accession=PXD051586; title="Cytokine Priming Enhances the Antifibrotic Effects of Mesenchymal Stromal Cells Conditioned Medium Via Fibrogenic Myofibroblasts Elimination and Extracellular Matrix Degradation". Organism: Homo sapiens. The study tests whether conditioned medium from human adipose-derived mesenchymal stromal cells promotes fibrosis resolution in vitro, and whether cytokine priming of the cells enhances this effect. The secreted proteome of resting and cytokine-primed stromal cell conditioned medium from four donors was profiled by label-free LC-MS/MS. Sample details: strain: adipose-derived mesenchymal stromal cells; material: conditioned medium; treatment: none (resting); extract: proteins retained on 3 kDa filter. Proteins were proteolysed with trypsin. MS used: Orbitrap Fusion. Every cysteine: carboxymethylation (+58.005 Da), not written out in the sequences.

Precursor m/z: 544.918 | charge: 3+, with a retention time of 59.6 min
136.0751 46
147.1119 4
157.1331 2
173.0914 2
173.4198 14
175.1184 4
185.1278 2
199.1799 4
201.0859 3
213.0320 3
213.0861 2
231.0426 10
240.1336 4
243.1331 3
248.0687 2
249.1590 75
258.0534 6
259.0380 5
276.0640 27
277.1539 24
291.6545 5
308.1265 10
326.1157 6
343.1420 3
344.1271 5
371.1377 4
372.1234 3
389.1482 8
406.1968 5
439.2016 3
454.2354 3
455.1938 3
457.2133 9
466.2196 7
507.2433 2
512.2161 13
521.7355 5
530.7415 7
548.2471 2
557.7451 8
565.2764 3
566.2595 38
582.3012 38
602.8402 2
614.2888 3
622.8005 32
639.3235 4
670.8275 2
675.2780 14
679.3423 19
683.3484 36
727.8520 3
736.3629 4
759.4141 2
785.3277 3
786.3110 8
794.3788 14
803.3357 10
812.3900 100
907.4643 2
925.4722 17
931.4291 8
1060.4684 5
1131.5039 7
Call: CNLLAEKQYGFCK (99%)
Modified residues: only the fixed ones
Theoretical neutral mass: 1631.7324 Da
Intensity explained: 58%
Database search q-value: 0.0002
Residues whose order the peaks leave open: none
Assigned peaks: 147.1119: y1; 308.1265: y2; 455.1938: y3; 512.2161: y4; 675.2780: y5; 803.3357: y6; 931.4291: y7; 466.2196: y7++; 1060.4684: y8; 530.7415: y8++; 1131.5039: y9; 566.2595: y9++; 622.8005: y10++; 679.3423: y11++; 736.3629: y12++; 276.0640: b2; 389.1482: b3; 786.3110: y6-NH3; 521.7355: y8-H2O++; 557.7451: y9-NH3++; 614.2888: y10-NH3++; 670.8275: y11-NH3++; 727.8520: y12-NH3++; 258.0534: b2-H2O; 259.0380: b2-NH3; 371.1377: b3-H2O; 372.1234: b3-NH3; 812.3900: b7-H2O; 248.0687: a2; 157.1331: int(LA-CO); 173.0914: int(AE-CO); 185.1278: int(LA); 201.0859: int(AE); 136.0751: imm Y